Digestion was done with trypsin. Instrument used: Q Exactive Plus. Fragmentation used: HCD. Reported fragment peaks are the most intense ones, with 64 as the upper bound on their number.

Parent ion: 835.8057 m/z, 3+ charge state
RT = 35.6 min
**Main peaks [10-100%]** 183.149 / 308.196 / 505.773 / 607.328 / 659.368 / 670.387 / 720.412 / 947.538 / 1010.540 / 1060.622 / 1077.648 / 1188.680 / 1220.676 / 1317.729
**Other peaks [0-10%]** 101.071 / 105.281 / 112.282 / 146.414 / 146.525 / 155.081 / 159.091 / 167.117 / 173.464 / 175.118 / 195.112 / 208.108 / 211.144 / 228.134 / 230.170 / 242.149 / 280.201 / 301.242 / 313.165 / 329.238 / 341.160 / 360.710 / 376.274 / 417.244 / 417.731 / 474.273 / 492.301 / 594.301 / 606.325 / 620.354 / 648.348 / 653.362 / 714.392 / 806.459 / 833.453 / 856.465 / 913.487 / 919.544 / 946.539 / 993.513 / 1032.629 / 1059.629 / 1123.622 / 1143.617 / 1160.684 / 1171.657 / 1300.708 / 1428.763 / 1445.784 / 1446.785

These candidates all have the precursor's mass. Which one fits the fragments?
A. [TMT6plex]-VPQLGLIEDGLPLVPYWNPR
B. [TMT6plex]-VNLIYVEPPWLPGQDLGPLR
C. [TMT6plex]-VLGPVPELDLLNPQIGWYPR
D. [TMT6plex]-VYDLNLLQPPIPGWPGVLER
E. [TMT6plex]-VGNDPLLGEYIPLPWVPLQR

D

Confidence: 99%
Marked peaks: {"175.118": "y1", "417.244": "y3", "670.387": "y6", "856.465": "y7", "913.487": "y8", "1010.540": "y9", "505.773": "y9++", "1123.622": "y10", "1220.676": "y11", "1317.729": "y12", "659.368": "y12++", "1445.784": "y13", "329.238": "b1", "492.301": "b2", "607.328": "b3", "720.412": "b4", "947.538": "b6", "1060.622": "b7", "1188.680": "b8", "653.362": "y6-NH3", "993.513": "y9-NH3", "1300.708": "y12-NH3", "1428.763": "y13-NH3", "714.392": "y13-H2O++", "1171.657": "b8-NH3", "301.242": "a1", "919.544": "a6", "1032.629": "a7", "1160.684": "a8", "155.081": "int PG", "167.117": "int PP-CO", "183.149": "int PI-CO", "195.112": "int PP", "211.144": "int PI", "228.134": "int LN", "242.149": "int LQ", "308.196": "int PPI", "341.160": "int PGW", "594.301": "int PGWPGV", "648.348": "int PPIPGW", "101.071": "immonium Q", "159.091": "immonium W", "230.170": "whole tag", "1446.785": "y13 isotope"}